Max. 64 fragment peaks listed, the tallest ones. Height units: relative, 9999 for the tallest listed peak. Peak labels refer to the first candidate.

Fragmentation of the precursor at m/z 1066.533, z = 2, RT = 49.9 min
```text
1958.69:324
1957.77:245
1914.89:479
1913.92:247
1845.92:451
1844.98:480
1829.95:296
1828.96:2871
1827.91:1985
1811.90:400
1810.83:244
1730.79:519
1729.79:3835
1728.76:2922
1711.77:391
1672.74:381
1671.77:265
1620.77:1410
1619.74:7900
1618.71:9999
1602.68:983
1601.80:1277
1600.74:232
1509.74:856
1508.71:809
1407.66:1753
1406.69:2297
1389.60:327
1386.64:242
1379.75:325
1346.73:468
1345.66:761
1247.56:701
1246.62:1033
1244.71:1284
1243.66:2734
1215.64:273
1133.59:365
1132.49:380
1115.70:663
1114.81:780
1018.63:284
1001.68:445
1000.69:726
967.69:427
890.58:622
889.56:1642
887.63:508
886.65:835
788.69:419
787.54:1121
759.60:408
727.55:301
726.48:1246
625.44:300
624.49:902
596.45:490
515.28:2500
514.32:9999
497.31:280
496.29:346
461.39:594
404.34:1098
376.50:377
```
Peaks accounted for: y4 at 514.32, y6 +PD at 726.48, y7 +Y at 889.56, y8 +E at 1018.63, y9 +N at 1132.49, y10 +N at 1246.62, y11 +V at 1345.66, y12 +Y at 1508.71, y13 +Y at 1671.77, y14 +G at 1728.76, b1 +[iTRAQ8plex]-V at 404.34, b2 +G at 461.39, b3 +Y at 624.49, b4 +Y at 787.54, b5 +V at 886.65, b6 +N at 1000.69, b8 +NE at 1243.66, b9 +Y at 1406.69, b11 +PD at 1618.71, b13 +PE at 1844.98, y4-18 at 496.29, y14-17 at 1711.77, b9-17 at 1389.60, b11-18 at 1600.74, b11-17 at 1601.80, b13-17 at 1827.91, a1 at 376.50, a3 at 596.45, a4 at 759.60, a8 at 1215.64, y4 13C at 515.28, b3 13C at 625.44, y6 13C at 727.55, b4 13C at 788.69, b5 13C at 887.63, y7 13C at 890.58, b6 13C at 1001.68, b8 13C at 1244.71, y10 13C at 1247.56, y11 13C at 1346.73, b9 13C at 1407.66, y12 13C at 1509.74, b11-17 13C at 1602.68, b11 13C at 1619.74, y14 13C at 1729.79, b13 13C at 1845.92
Best candidate: [iTRAQ8plex]-VGYYVNNEYPDPELR [0.99]
Cleavages seen: 11 of 14; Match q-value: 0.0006; Source protein: ASF1 anti-silencing function 1 homolog B (S. cerevisiae) (Asf1b, A6IYC4); Observed mass: 2131.051 Da; Stretches of unproven order: P10-D11, P12-E13, L14-R15

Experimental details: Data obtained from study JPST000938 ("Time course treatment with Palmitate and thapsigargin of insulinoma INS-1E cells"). This one is from Rattus rattus. Conditions of this sample: material: INS-1E insulinoma cells; strain: INS-1E. Proteolysis was carried out with trypsin. Which instrument and fragmentation? LTQ Orbitrap Velos and CID. MS2 resolution: low (0.5 m/z tolerance).